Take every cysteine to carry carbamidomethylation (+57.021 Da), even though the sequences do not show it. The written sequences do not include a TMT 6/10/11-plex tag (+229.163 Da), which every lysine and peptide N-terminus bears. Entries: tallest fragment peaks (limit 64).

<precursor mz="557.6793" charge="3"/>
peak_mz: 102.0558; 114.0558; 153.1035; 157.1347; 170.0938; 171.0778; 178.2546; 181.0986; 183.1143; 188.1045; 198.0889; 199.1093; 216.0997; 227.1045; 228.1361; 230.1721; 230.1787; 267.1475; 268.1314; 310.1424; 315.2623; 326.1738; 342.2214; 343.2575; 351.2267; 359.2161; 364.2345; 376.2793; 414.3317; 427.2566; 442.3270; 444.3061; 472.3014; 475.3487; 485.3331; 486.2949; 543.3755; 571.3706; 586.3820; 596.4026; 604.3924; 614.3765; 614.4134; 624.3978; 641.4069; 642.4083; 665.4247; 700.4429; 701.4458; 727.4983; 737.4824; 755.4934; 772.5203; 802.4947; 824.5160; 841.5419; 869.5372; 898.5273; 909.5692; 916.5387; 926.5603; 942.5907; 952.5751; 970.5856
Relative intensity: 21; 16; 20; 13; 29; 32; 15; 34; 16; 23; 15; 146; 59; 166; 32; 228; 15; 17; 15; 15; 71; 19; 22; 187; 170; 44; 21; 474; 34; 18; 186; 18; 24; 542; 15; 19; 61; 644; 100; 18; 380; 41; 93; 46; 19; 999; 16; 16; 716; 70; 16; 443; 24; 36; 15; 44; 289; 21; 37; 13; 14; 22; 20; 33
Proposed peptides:
* LVEALNTPEVK, probability 99%
Modifications: only the fixed ones | Formula: C70[13C]8H133N15[15N]2O22 | Matched intensity: 92% | Backbone bonds with an ion: 10 of 10 | Protein match: Lipoprotein (Dhaf_1485, B8FP12) | Organism: Desulfitobacterium hafniense | Measured neutral mass: 1670.016 Da | Residues whose order the peaks leave open: none
Explained peaks: immonium E (102.06) | internal-TP-H2O (181.10) | internal-NT-CO (188.10) | internal-NT-H2O (198.09) | internal-TP (199.11) | internal-NT (216.10) | internal-PE (227.10) | internal-LN (228.14) | tag ion (230.17) | a1 (315.26) | internal-PEV (326.17) | y4-H2O(2+) (342.22) | b1 (343.26) | y4(2+) (351.23) | y1 (376.28) | a2 (414.33) | b2 (442.33) | y2 (475.35) | a3 (543.38) | b3 (571.37) | y3-H2O (586.38) | y3 (604.39) | a4 (614.41) | b4-H2O (624.40) | b4 (642.41) | y4 (701.45) | a5 (727.50) | b5-H2O (737.48) | b5 (755.49) | y5 (802.49) | a6 (841.54) | b6 (869.54) | y6-H2O (898.53) | y6 (916.54) | a7 (942.59) | b7-H2O (952.58) | b7 (970.59)

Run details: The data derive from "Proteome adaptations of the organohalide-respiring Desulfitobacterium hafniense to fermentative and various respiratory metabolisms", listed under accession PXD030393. Sample origin: Desulfitobacterium hafniense DCB-2. Recorded for this sample: strain: DCB-2; material: cells; extract: OFF-Gel peptide fraction; fraction: 01. Proteins were digested with trypsin. How were the spectra acquired? On Orbitrap Fusion Lumos, using HCD.